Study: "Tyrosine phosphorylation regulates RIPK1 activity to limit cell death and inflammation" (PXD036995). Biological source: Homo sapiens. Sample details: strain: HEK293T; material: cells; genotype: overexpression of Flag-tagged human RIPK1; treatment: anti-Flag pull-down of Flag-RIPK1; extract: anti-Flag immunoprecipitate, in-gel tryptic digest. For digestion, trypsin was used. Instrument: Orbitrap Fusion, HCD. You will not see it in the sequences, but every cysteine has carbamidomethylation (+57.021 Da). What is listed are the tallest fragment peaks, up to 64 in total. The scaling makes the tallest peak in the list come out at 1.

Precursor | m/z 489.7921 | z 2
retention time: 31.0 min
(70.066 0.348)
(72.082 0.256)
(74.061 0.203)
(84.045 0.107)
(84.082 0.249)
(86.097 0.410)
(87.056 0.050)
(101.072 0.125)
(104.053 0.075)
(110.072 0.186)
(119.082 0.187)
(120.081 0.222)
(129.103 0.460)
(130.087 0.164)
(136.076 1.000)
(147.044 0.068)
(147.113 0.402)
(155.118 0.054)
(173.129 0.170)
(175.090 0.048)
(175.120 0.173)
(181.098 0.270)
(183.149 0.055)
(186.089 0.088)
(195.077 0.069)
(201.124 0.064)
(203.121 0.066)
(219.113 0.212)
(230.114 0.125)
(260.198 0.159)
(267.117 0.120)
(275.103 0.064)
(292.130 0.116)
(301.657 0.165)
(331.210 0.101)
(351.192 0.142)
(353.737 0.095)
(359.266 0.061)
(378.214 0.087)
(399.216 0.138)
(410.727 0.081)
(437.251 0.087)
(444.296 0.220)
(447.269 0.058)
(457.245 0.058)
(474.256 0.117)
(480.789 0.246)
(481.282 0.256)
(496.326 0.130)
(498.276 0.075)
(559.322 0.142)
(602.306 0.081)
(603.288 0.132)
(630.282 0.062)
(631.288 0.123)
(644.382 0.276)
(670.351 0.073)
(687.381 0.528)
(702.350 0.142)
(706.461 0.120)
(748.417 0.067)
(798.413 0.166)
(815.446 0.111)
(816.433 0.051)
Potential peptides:
1. QGSPIHVLK | 0.99
Elemental formula: C44H75N13O12
Precursor error: +3.9 ppm
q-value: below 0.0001
Protein match: Angio-associated migratory cell protein (AAMP, Q13685)
Neutral mass: 977.570 Da
Order taken from the database: Q1-G2, P4-I5
Fragment ions:
(70.066 0.348) "imm. P"
(72.082 0.256) "imm. V"
(74.061 0.203) "?"
(84.045 0.107) "imm. Q-NH3"
(84.082 0.249) "imm. K-NH3"
(86.097 0.410) "imm. L/I"
(87.056 0.050) "?"
(101.072 0.125) "a1"
(104.053 0.075) "?"
(110.072 0.186) "imm. H"
(119.082 0.187) "?"
(120.081 0.222) "?"
(129.103 0.460) "y1-H2O"
(130.087 0.164) "y1-NH3"
(136.076 1.000) "?"
(147.044 0.068) "?"
(147.113 0.402) "y1"
(155.118 0.054) "?"
(173.129 0.170) "?"
(175.090 0.048) "?"
(175.120 0.173) "?"
(181.098 0.270) "?"
(183.149 0.055) "?"
(186.089 0.088) "b2"
(195.077 0.069) "?"
(201.124 0.064) "?"
(203.121 0.066) "?"
(219.113 0.212) "?"
(230.114 0.125) "?"
(260.198 0.159) "y2"
(267.117 0.120) "?"
(275.103 0.064) "?"
(292.130 0.116) "?"
(301.657 0.165) "b6-H2O++"
(331.210 0.101) "?"
(351.192 0.142) "b7-H2O++"
(353.737 0.095) "y6++"
(359.266 0.061) "y3"
(378.214 0.087) "?"
(399.216 0.138) "?"
(410.727 0.081) "?"
(437.251 0.087) "?"
(444.296 0.220) "?"
(447.269 0.058) "?"
(457.245 0.058) "?"
(474.256 0.117) "?"
(480.789 0.246) "parent-H2O++"
(481.282 0.256) "parent-NH3++"
(496.326 0.130) "y4"
(498.276 0.075) "?"
(559.322 0.142) "?"
(602.306 0.081) "b6-H2O"
(603.288 0.132) "b6-NH3"
(630.282 0.062) "?"
(631.288 0.123) "?"
(644.382 0.276) "?"
(670.351 0.073) "?"
(687.381 0.528) "?"
(702.350 0.142) "?"
(706.461 0.120) "y6"
(748.417 0.067) "?"
(798.413 0.166) "?"
(815.446 0.111) "b8-NH3"
(816.433 0.051) "?"